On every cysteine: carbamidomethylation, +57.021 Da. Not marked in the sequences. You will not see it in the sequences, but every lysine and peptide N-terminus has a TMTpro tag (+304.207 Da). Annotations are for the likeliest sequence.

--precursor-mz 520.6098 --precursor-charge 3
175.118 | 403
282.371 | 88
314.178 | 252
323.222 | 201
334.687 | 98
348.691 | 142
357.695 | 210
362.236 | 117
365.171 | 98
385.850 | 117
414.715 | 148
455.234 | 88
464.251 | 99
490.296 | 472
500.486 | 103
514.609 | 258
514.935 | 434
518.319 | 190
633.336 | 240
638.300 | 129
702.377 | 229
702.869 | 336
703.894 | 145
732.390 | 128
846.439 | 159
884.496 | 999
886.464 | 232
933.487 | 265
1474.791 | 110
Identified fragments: b2 490.296 | precursor-NH3 3+ 514.935 | y1 175.118 | y8 933.487 | precursor-H2O 3+ 514.609 | b3 2+ 314.178 | y5 633.336 | b4 2+ 357.695 | y4 518.319 | y7 846.439 | b5 2+ 414.715 | b4-H2O 2+ 348.691 | b1 362.236 | b6 2+ 464.251
First choice: GQHSNVDMLVR
Probability correct: 99%
Elemental formula: C59[13C]7H111N19[15N]2O20S
Theoretical neutral mass: 1558.8211 Da
Precursor mass error: -8.6 ppm
Share of listed intensity explained: 52%
Source protein: 4'-phosphopantetheine phosphatase (PANK4, Q9NVE7)
Position in protein: 245-255
Neutral mass: 1558.808 Da
Stretches of unproven order: M8-V10

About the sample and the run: Organisms in this study: Homo sapiens and Bos taurus. The sample: strain: Expi293; material: cell line tryptic peptides; treatment: Tris quench. Proteolysis was carried out with trypsin. The spectra come from Orbitrap Ascend, and fragmentation was by HCD.